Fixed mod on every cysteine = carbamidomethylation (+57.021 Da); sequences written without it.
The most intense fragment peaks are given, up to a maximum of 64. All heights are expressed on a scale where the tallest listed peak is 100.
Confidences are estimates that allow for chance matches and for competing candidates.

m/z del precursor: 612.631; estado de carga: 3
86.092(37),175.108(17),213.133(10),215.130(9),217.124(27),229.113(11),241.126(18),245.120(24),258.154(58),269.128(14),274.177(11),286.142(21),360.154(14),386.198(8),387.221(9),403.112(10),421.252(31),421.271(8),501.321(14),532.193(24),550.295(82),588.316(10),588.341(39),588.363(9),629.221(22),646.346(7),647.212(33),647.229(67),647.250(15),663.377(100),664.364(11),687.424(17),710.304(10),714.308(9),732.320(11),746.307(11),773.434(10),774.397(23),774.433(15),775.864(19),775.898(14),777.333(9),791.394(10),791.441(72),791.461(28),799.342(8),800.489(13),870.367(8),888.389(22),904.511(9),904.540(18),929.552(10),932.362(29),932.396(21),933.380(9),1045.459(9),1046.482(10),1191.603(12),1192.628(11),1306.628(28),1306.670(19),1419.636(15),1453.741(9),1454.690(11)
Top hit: WVPFDGDDIQLEFVR (0.99)
Modifications: none | Chemical formula: C86H122N20O25 | Explained intensity: 45% | Cleavages seen: 8 of 14 | Protein match: Dolichyl-diphosphooligosaccharide--protein glycosyltransferase 48 kDa subunit (DDOST, P39656) | Precursor neutral mass: 1834.871 Da | Order not shown by the fragments: W1-V2, P3-F4, G6-D8, F13-R15
Marked peaks: 258.154 -> a2, 360.154 -> internal-PFD, 387.221 -> y6-H2O^2, 421.252 -> y3, 550.295 -> y4, 646.346 -> y5-NH3, 647.229 -> internal-PFDGDD, 663.377 -> y5, 773.434 -> y6-H2O, 774.397 -> y6-NH3, 775.864 -> y13^2, 791.441 -> y6, 799.342 -> b7-H2O, 904.511 -> y7, 932.362 -> b8, 1045.459 -> b9, 1191.603 -> y10, 1306.628 -> y11

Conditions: Derived from Homo sapiens. Deep one-shot shotgun proteome profiling of a human induced pluripotent stem cell line using a two-meter monolithic silica C18 capillary column without prefractionation. Measurements were done in triplicate to build a customized protein database; there are no experimental groups. Experimental condition: strain: induced pluripotent stem cell line 606A1, passage 46; material: cell lysate. Protein digestion was performed with trypsin. The spectra were recorded on TripleTOF 5600.